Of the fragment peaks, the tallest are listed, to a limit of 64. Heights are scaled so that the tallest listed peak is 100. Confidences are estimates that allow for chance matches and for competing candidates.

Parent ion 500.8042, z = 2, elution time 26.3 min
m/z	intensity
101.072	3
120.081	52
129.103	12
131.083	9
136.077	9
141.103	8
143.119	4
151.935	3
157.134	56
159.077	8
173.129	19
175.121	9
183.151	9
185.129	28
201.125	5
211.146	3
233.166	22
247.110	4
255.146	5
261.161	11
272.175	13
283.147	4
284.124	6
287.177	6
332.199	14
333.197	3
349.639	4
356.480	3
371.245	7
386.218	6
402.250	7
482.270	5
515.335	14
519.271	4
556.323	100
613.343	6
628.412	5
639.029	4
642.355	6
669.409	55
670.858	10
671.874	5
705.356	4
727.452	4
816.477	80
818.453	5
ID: AIFLGQVPR
Confidence: 0.99
Mods: none | Elemental formula: C47H77N13O11 | Calculated monoisotopic mass: 999.5866 Da | Explained intensity: 71% | Observed mass: 999.594 Da | Residues the ladder does not order: A1-I2, G5-Q6
Fragment ions:
101.072 imm Q
120.081 imm F
157.134 a(2)
175.121 y(1)
185.129 b(2)
233.166 int. IF-CO
255.146 y(2)-NH3
261.161 int. IF
272.175 y(2)
332.199 b(3)
371.245 y(3)
482.270 y(4)-NH3
556.323 y(5)
613.343 b(6)-NH3
669.409 y(6)
816.477 y(7)

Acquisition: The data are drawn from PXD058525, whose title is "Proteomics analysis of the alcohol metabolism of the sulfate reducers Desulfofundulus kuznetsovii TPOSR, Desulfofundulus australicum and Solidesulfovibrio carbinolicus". Sample conditions: material: cells; genotype: wild type; treatment: electron donor: ethanol; dose: 20 mM; medium: sulfate basal medium with cobalt and vitamin B12; time: mid-exponential phase. Protein cleavage by trypsin. The spectra come from Orbitrap Exploris 480, and fragmentation was by HCD.